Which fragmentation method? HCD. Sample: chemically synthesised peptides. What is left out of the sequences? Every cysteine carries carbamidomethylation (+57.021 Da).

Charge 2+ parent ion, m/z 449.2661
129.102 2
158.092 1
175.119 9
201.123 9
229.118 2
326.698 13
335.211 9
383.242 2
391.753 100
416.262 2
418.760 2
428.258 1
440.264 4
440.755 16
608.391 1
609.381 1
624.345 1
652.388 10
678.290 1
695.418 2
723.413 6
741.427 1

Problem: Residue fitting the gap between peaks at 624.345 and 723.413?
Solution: The interval measures 99.068 and matches valine (V), residue mass 99.068.

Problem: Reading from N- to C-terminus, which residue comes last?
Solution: Arginine [R].

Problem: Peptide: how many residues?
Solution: Length: 8 residues.

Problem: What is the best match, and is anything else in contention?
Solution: DLPRAAVR, 0.99

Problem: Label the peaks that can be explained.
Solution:
| m/z | ion |
|---|---|
| 158.092 | y1-NH3 |
| 175.119 | y1 |
| 201.123 | a2 |
| 229.118 | b2 |
| 326.698 | y6-NH3^2+ |
| 335.211 | y6^2+ |
| 383.242 | y7-NH3^2+ |
| 391.753 | y7^2+ |
| 416.262 | y4 |
| 440.264 | prec-H2O^2+ |
| 440.755 | prec-NH3^2+ |
| 624.345 | b6 |
| 652.388 | y6-NH3 |
| 695.418 | a7 |
| 723.413 | b7 |

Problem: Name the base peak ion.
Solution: Ion: y7^2+. m/z: 391.753. Corresponds to the last 7 residues (LPRAAVR), charge 2+.

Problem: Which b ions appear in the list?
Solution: b2, b6 and b7.

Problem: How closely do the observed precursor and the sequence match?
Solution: Error -1.7 ppm vs. calculated m/z 449.2669.